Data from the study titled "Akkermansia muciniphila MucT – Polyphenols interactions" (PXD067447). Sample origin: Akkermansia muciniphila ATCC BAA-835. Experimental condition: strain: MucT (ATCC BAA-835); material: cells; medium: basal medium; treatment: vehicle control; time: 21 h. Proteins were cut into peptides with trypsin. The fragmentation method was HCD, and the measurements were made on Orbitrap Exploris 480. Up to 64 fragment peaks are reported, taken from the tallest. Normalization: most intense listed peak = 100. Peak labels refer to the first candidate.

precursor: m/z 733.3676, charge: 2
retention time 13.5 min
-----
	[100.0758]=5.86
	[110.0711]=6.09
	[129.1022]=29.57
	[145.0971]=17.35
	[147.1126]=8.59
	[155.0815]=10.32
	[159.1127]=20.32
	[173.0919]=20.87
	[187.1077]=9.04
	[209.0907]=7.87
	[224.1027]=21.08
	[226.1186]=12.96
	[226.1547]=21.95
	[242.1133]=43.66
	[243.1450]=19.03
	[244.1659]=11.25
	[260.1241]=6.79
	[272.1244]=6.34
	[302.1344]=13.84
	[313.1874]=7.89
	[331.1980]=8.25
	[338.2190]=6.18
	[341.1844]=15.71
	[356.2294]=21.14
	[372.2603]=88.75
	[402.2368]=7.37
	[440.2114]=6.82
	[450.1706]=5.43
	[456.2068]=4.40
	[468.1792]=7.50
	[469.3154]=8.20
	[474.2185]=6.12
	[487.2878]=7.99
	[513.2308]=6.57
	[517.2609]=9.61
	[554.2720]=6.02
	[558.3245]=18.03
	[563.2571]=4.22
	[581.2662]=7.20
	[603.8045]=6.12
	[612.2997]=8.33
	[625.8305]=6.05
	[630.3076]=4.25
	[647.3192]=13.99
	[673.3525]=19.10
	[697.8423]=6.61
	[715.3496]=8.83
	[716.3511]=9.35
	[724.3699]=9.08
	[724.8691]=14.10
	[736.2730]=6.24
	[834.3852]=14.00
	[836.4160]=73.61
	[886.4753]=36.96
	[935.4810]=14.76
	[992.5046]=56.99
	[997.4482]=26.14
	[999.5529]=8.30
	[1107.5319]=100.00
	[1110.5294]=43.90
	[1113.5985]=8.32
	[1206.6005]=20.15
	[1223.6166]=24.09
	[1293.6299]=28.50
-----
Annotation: y_1+ at 147.11; y_3+ at 372.26; y_4+ at 487.29; y_5+ at 558.32; y_6+ at 673.35; y_7+ at 836.42; y_8+ at 935.48; y_9+ at 992.50; y_10+ at 1107.53; y_10++ at 554.27; y_11+ at 1206.60; y_11++ at 603.80; y_12+ at 1293.63; y_12++ at 647.32; y_13++ at 697.84; b_2+ at 173.09; b_3+ at 260.12; b_5+ at 474.22; b_7+ at 630.31; y_1-H2O+ at 129.10; b_2-H2O+ at 155.08; b_3-H2O+ at 242.11; b_4-H2O+ at 341.18; b_5-H2O+ at 456.21; b_6-H2O+ at 513.23; b_7-H2O+ at 612.30; a_2+ at 145.10; int SV-CO at 159.11; int SV at 187.11; int PK at 226.15; int VDG at 272.12; int SVD at 302.13
Candidate: ATSVDGVYDADPKK (90%)
Modifications: none
Elemental formula: C63H100N16O24
Theoretical neutral mass: 1464.7096 Da
Precursor mass error: +7.5 ppm
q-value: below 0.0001
Source protein: Uridylate kinase (pyrH, B2UKM0)
Location: 165-178
Measured neutral mass: 1464.721 Da
Probably co-isolated: NKILYTTDGSEPK (2+), giving b_2+ at 243.15; y_2+ at 244.17; b_3+ at 356.23; b_4+ at 469.32; y_5+ at 517.26; y_8+ at 834.39; y_9+ at 997.45; y_10+ at 1110.53; y_11+ at 1223.62